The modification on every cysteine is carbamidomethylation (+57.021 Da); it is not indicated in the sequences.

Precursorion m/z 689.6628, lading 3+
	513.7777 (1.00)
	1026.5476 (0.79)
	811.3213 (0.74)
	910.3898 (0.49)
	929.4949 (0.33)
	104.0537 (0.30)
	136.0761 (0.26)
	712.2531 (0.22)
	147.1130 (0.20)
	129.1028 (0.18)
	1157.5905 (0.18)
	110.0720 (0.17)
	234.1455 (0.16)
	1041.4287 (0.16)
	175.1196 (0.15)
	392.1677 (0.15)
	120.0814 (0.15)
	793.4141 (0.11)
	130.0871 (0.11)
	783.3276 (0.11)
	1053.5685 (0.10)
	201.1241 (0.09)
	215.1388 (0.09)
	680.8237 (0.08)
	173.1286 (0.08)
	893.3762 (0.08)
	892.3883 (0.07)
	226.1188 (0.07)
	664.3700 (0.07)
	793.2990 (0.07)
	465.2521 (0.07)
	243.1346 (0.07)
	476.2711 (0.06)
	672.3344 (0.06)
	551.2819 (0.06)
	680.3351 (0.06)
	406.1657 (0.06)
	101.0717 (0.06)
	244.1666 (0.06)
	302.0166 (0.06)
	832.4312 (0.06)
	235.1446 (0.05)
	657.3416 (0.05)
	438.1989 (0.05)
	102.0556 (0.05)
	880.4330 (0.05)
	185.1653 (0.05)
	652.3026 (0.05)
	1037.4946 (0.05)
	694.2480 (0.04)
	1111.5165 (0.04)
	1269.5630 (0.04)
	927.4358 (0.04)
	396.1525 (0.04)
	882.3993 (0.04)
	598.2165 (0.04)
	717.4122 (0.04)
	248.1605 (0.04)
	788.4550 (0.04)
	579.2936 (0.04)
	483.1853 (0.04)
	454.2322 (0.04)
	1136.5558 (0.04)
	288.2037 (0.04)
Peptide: EEHSDNVVMPPDQIIESK, high
Formula: C87H139N23O33S
Precursor error: +1.9 ppm
Intensity explained: 73%
Bond coverage: 12 of 17
Protein's organism: Homo sapiens
Neutral mass: 2065.967 Da
Assigned peaks: immonium Q 101.0717, a1 102.0556, immonium M 104.0537, immonium H 110.0720, y1-H2O 129.1028, y1-NH3 130.0871, y1 147.1130, internal-IE-CO 215.1388, y2 234.1455, internal-IE 243.1346, b3 396.1525, b7 2+ 406.1657, internal-PPDQ 438.1989, internal-PDQI 454.2322, y8 2+ 465.2521, y4 476.2711, b4 483.1853, y9 2+ 513.7777, internal-PPDQI 551.2819, y10 2+ 579.2936, b5 598.2165, internal-PPDQII 664.3700, b6-H2O 694.2480, b6 712.2531, y6 717.4122, a7 783.3276, b7 811.3213, a8 882.3993, b8-H2O 892.3883, b8 910.3898, y8 929.4949, y9 1026.5476, b9 1041.4287, y10 1157.5905

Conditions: Taxonomy: Homo sapiens. Sample conditions: run type: pooled QC; method: Q Exactive HF-X, label-free data-dependent acquisition, unfractionated. Peptides were produced with trypsin as the protease. The spectra were recorded with HCD fragmentation.